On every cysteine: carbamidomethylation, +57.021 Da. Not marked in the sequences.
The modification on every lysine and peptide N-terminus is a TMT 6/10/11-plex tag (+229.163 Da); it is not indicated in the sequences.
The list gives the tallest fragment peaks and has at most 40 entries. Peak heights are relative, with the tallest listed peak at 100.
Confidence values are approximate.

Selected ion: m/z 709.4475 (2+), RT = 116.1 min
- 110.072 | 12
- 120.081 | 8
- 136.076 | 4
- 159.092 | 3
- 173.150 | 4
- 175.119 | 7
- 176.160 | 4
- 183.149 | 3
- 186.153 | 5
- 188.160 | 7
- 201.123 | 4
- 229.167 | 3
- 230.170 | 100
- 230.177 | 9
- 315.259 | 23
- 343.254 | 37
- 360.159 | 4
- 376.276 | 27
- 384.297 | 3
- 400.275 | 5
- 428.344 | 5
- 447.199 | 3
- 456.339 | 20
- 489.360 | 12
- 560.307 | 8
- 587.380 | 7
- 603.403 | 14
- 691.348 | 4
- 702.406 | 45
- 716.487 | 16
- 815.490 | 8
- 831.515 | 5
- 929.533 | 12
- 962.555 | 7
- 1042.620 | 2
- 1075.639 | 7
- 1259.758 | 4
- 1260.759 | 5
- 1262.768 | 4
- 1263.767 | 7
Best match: LLMDINLK, almost certain
Mods: only the fixed ones
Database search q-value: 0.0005
Protein: Intermembrane lipid transfer protein VPS13C (VPS13C, Q709C8)
Organism: Homo sapiens
Peak assignments: 230.17 is whole tag, 315.26 is a1, 343.25 is b1, 360.16 is int(LMD), 376.28 is y1, 428.34 is a2, 456.34 is b2, 489.36 is y2, 587.38 is b3, 603.40 is y3, 702.41 is b4, 716.49 is y4, 815.49 is b5, 831.52 is y5, 929.53 is b6, 962.56 is y6, 1042.62 is b7, 1075.64 is y7

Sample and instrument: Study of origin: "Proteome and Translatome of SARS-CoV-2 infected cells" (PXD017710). Taxonomy: Homo sapiens. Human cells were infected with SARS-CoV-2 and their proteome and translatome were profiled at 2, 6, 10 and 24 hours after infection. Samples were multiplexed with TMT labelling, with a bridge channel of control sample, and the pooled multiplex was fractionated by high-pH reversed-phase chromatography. Recorded for this sample: run type: fraction series; material: cells; fraction: 7. The protease used was trypsin. The mass spectrometer used was Q Exactive HF, with HCD as the fragmentation method.